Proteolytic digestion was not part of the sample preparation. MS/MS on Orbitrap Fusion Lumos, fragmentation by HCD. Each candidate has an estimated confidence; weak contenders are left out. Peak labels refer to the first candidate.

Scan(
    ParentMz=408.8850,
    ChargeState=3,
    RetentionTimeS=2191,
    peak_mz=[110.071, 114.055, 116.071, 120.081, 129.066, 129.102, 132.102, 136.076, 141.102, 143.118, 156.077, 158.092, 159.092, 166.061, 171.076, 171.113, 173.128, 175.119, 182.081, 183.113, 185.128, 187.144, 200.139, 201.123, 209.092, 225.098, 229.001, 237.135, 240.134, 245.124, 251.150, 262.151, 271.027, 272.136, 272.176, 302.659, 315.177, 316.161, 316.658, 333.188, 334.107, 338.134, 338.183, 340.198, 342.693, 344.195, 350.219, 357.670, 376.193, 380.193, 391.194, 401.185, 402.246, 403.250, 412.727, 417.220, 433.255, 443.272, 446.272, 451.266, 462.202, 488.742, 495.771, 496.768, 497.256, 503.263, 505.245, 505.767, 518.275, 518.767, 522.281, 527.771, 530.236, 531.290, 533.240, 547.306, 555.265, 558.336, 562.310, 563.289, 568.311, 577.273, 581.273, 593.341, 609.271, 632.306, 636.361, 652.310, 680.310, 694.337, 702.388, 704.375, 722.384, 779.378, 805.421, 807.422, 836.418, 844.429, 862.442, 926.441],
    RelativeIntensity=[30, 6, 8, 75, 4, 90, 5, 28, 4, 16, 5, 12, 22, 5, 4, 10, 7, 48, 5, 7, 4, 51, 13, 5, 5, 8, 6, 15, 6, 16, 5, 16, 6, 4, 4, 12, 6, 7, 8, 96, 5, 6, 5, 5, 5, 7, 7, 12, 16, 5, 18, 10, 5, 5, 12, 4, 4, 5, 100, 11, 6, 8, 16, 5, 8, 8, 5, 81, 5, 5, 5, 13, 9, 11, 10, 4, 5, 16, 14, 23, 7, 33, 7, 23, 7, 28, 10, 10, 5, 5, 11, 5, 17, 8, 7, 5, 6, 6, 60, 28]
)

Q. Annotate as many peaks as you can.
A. imm. F at 120.081, b3-H2O++ at 141.102, a2 at 143.118, y1-NH3 at 158.092, b2 at 171.113, y1 at 175.119, y2-NH3 at 245.124, y2 at 262.151, y3-H2O at 315.177, y3-NH3 at 316.161, b6++ at 316.658, y3 at 333.188, int(GM[Oxidation]E) at 334.107, y4 at 446.272, int(KGM[Oxidation]E) at 462.202, y9-CH4SO++ at 495.771, b5 at 503.263, y9-H2O++ at 518.767, y9++ at 527.771, y10-CH4SO++ at 531.290, y10++ at 563.289, b6-CH4SO at 568.311, y5 at 593.341, b6 at 632.306, y6-H2O at 704.375, y6 at 722.384, b7 at 779.378, y7-CH4SO at 805.421, y8-CH4SO at 862.442, y8 at 926.441

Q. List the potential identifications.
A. VAKGM[Oxidation]EFLASR
P(correct): 0.99

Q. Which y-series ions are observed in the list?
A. y1, y2, y3, y4, y5, y6, y8, y9 and y10.

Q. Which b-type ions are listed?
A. b2, b5, b6 and b7.

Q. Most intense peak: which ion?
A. m/z 446.272 is labelled y4, which refers to the last 4 residues (LASR), charge 1+.

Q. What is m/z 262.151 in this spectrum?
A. m/z 262.151 is assigned as y2, that is, the last 2 residues (SR), charge 1+.